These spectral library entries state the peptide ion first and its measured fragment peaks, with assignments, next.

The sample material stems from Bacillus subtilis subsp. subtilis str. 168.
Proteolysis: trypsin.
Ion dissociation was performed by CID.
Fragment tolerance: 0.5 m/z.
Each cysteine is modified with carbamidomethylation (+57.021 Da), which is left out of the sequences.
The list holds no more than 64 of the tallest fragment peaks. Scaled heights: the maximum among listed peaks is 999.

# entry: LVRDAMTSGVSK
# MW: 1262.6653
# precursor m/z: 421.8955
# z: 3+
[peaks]
146.01 223, 148.05 41
183.05 100, 185.17 47
201.08 34, 261.15 48
280.72 50, 289.75 153 = y6²⁺
305.80 238, 312.87 113
319.76 31, 322.96 67
329.83 317, 331.70 43
333.27 46 = y3, 343.73 186 = b6²⁺
346.17 42, 348.70 30
355.24 42 = y7²⁺, 356.24 41
371.09 34, 371.85 35
380.33 40, 381.93 145 = y8-H2O²⁺
385.33 99 = b7-H2O²⁺, 390.28 280 = y4
394.40 142 = b7²⁺, 399.93 92
401.38 79, 403.92 278
404.87 36, 406.06 48
410.04 999, 412.85 333
415.96 260 = precursor-H2O³⁺, 428.75 44
429.36 31, 457.42 37
477.31 307 = y5, 478.42 58 = y5+i
484.31 130 = b4, 506.82 34
517.41 275 = y10-H2O²⁺, 526.46 208 = y10²⁺
541.61 35, 550.22 58
555.37 91 = b5, 566.82 166 = y11-H2O²⁺
567.49 98, 573.30 38
575.92 53 = y11²⁺, 578.37 426 = y6
579.41 65 = y6+i, 583.39 108
624.33 308, 625.32 88
651.42 46, 662.34 96
679.36 334, 680.45 68
686.48 151 = b6, 687.41 59 = b6+i
696.54 116, 709.46 34 = y7
Reliability: 0.99

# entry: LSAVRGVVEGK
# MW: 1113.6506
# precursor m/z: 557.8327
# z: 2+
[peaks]
186.16 40 = y2-H2O, 204.07 323 = y2
226.16 29, 315.17 178 = y3-H2O
316.16 26, 333.11 86 = y3
425.27 31, 432.31 69 = y4
433.51 38, 436.33 34
453.33 95, 457.85 81 = y9²⁺
458.56 32, 493.56 25
501.46 213 = y10²⁺, 506.55 22
521.92 49, 523.16 49
526.14 23, 527.40 52 = b5
531.29 67 = y5, 535.55 29
536.61 23, 539.17 32
540.41 133, 541.32 35
543.05 93, 546.85 54
548.06 37, 549.01 465 = precursor-H2O²⁺
549.89 59, 588.34 57 = y6
655.39 36, 678.18 127
679.35 21, 682.61 21
683.51 145 = b7, 684.41 65 = b7+i
697.65 21, 727.45 23 = y7-NH3
734.74 43, 735.46 34
744.53 45 = y7, 754.61 36
755.65 24, 782.48 438 = b8
783.56 130 = b8+i, 798.46 25
843.58 30 = y8, 883.63 33
893.59 31 = b9-H2O, 894.54 29
897.55 31 = y9-NH3, 911.57 999 = b9
912.58 444 = b9+i, 913.48 28
914.61 67 = y9, 915.60 34 = y9+i
940.56 22 = a10, 968.59 169 = b10
969.56 73 = b10+i, 986.61 122
987.50 42, 1001.67 36 = y10
Reliability: 0.99

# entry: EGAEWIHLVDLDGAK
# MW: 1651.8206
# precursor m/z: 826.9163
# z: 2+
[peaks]
275.24 103 = y3, 503.37 382 = y5
555.33 208 = b5-H2O, 573.31 65 = b5
618.37 212 = y6, 634.00 136 = y11²⁺
668.45 92 = b6-H2O, 683.01 65
686.24 126 = b6, 698.69 72 = y12²⁺
715.67 66, 717.42 320 = y7
733.89 69 = y13²⁺, 754.39 75
755.35 70, 762.63 175 = y14²⁺
778.42 62, 782.43 79
783.62 140, 791.30 550
792.08 115, 799.56 64
800.35 67, 805.24 221
806.20 209, 808.82 205
809.51 215, 812.32 80
817.11 90, 818.14 999 = precursor-H2O²⁺
858.73 113, 867.12 70
882.29 152, 883.19 80
915.40 75, 916.22 93
918.47 120 = b8-H2O, 936.45 155 = b8
937.66 67, 952.95 80
953.98 73, 967.61 864 = y9
968.60 340 = y9+i, 979.79 89
981.20 75, 989.90 123
1017.45 127, 1026.36 74
1035.63 100 = b9, 1036.76 87
1080.67 259 = y10, 1081.81 169 = y10+i
1132.62 268 = b10-H2O, 1133.73 160 = b10-H2O+i
1150.66 167 = b10, 1151.66 104 = b10+i
1165.52 63, 1166.41 64
1266.89 119 = y11, 1360.75 167 = b12-H2O
1361.77 91 = b12-H2O+i, 1378.82 167 = b12 or y12-NH3
1379.86 61, 1506.91 63
Reliability: 0.99

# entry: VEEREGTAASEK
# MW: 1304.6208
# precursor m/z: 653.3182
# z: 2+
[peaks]
258.15 52 = y2-H2O, 276.12 35 = y2
363.20 97 = y3, 434.25 48 = y4
474.86 160 = y9²⁺, 487.51 39
488.45 47, 505.26 40 = y5
506.26 34, 514.34 46 = b4
520.02 33, 530.37 220 = y10-H2O²⁺
539.37 999 = y10²⁺, 548.20 33
566.57 45, 571.51 48
579.52 112, 580.57 55
588.69 86, 589.53 81
600.48 67, 602.76 38
603.68 52, 608.10 33
612.01 49, 613.50 36
616.23 35, 617.39 44
618.29 39, 619.34 33
620.62 402, 621.53 103
622.45 67, 623.39 42
626.49 55, 627.61 36
630.75 45, 631.62 78
632.51 39, 634.70 86
635.48 318, 636.35 57
638.10 33, 643.61 236
644.47 628 = precursor-H2O²⁺, 645.36 74
663.45 48 = y7, 792.46 41 = y8
801.29 34 = b7, 802.23 51
803.17 42, 872.51 98 = b8
873.53 37 = b8+i, 915.46 57 = a9
931.49 53 = y9-NH3, 943.47 193 = b9
944.42 100 = b9+i, 1012.58 41 = b10-H2O
1013.55 38, 1030.46 137 = b10
1031.51 60 = b10+i, 1159.62 237 = b11
1160.56 117 = b11+i, 1177.59 83
Reliability: 0.99

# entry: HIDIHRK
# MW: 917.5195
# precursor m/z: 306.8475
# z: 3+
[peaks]
110.03 45, 129.06 21 = y1-H2O
175.16 15, 211.83 15
220.59 32, 221.21 14
251.08 22 = b2, 259.55 14
268.37 109, 269.21 17
277.25 999 = y4²⁺, 278.11 21
285.38 14, 291.92 45
294.98 25, 297.01 11
298.24 11, 300.15 25
301.03 91 = precursor-H2O³⁺, 335.15 19
348.20 98 = b3-H2O, 349.19 20
366.15 337 = b3, 367.18 56 = b3+i
381.15 12, 382.61 36
383.31 18, 386.73 20 = b6²⁺
391.53 95 = y6²⁺, 392.29 24
395.09 46, 395.86 142
403.70 47, 404.32 29
425.23 18, 440.37 28 = y3
479.24 12
Reliability: 0.99